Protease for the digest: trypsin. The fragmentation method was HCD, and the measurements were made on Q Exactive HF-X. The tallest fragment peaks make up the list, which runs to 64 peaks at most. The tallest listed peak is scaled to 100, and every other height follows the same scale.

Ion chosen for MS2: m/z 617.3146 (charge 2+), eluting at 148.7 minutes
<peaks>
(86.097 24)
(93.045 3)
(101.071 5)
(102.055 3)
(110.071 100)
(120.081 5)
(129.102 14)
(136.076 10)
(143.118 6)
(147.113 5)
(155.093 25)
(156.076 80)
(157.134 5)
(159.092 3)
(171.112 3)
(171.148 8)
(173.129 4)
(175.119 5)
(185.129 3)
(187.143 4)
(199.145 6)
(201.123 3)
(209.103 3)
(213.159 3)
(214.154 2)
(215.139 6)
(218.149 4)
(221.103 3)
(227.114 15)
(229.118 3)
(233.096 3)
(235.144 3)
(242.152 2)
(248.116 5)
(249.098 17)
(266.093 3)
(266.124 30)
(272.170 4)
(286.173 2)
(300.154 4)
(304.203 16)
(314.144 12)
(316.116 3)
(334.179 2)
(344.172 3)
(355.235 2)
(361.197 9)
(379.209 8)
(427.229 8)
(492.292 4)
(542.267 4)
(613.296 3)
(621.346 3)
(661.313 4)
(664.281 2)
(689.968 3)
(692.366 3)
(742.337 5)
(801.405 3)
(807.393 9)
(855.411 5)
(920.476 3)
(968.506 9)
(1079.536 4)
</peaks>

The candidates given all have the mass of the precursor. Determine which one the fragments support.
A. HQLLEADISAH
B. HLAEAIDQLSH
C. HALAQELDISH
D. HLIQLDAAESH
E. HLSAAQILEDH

Best fit: A

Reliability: 99%
Annotated peaks: 110.071 [immonium H]; 156.076 [y1]; 266.124 [b2]; 86.097 [immonium L/I]; 249.098 [b2-17]; 227.114 [y2]; 314.144 [y3]; 361.197 [b3-18]; 968.506 [y9]; 807.393 [b7]; 379.209 [b3]; 427.229 [y4]; 248.116 [b2-18]; 101.071 [immonium Q]; 855.411 [y8]; 742.337 [y7]; 492.292 [b4]; 542.267 [y5]; 173.129 [int(IS-28)]; 300.154 [int(ADI)]; 1079.536 [y10-17]; 102.055 [immonium E]; 229.118 [int(DI)]; 621.346 [b5]; 613.296 [y6]; 209.103 [y2-18]; 201.123 [int(IS)]; 920.476 [b8]; 692.366 [b6]; 316.116 [int(EAD)]; 214.154 [int(QL-28)]; 242.152 [int(QL)]; 355.235 [int(QLL)]